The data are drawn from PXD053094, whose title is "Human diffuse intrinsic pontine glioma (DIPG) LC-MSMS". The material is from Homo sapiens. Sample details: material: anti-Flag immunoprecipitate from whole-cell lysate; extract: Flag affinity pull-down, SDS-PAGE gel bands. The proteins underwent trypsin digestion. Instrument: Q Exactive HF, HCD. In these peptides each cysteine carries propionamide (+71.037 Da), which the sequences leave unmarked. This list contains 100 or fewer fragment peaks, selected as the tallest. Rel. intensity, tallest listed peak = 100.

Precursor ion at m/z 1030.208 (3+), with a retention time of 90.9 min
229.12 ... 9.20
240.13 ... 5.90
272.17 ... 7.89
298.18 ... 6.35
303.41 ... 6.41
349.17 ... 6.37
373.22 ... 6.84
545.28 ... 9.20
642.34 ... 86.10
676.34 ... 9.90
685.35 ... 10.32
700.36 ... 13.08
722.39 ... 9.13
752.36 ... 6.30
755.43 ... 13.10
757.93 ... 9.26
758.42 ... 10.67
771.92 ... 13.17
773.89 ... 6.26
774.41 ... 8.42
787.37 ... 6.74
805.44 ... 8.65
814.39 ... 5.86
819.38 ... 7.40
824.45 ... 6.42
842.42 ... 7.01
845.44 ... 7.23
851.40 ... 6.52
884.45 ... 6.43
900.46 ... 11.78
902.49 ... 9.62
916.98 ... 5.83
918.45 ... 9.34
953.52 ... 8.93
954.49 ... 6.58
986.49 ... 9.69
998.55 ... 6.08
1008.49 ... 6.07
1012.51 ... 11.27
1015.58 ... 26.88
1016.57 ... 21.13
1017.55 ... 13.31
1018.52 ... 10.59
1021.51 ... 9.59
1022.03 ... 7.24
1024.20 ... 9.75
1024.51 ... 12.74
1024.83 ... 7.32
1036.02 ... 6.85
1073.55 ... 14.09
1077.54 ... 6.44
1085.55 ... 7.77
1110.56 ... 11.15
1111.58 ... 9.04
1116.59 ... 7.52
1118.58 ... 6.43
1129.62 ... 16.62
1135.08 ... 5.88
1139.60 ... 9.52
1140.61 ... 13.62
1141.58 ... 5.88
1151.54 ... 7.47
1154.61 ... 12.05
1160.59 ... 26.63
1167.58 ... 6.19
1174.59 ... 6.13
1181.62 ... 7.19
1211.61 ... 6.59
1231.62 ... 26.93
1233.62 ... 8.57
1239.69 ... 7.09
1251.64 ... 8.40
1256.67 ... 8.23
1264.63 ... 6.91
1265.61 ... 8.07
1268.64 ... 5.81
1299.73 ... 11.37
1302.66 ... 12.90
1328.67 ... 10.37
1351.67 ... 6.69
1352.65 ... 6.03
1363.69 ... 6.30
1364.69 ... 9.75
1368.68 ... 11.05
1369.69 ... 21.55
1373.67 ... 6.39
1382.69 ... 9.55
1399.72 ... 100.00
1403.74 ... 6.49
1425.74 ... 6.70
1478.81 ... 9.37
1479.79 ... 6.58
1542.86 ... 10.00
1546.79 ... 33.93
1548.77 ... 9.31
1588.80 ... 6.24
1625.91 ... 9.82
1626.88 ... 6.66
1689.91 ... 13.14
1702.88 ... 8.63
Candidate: GTKPFKPLEQLM(ox)GVFPAASGNFLPPSWR, secure, 99%
Mods: oxidation on M12; Formula: C145H218N36O37S; Theoretical neutral mass: 3087.6004 Da; Intensity explained: 46%; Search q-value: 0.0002; From protein: 5'-3' exoribonuclease 2 (XRN2, Q9H0D6); Residues: 588-615; Species: Homo sapiens; Order not shown by the fragments: G1-L8, Q10-L11, G20-N21, P25-S26, W27-R28
What each peak is: PAA internal at 240.13, KPF internal at 373.22, y4 at 545.28, y5 at 642.34, y13^2 at 700.36, b13^2 at 722.39, y6 at 755.43, b14^2 at 771.92, y14^2 at 773.89, b15^2 at 845.44, y7 at 902.49, b9 at 998.55, parent-H2O^3 at 1024.20, parent-NH3^3 at 1024.51, y9 at 1073.55, b21-NH3^2 at 1085.55, y20^2 at 1110.56, y10 at 1160.59, b22^2 at 1167.58, y11 at 1231.62, b11 at 1239.69, y12 at 1302.66, b26^2 at 1364.69, y13-NH3 at 1382.69, y13 at 1399.72, b13-H2O at 1425.74, b14 at 1542.86, y14 at 1546.79, b15-CH4SO at 1625.91, b15 at 1689.91, y16 at 1702.88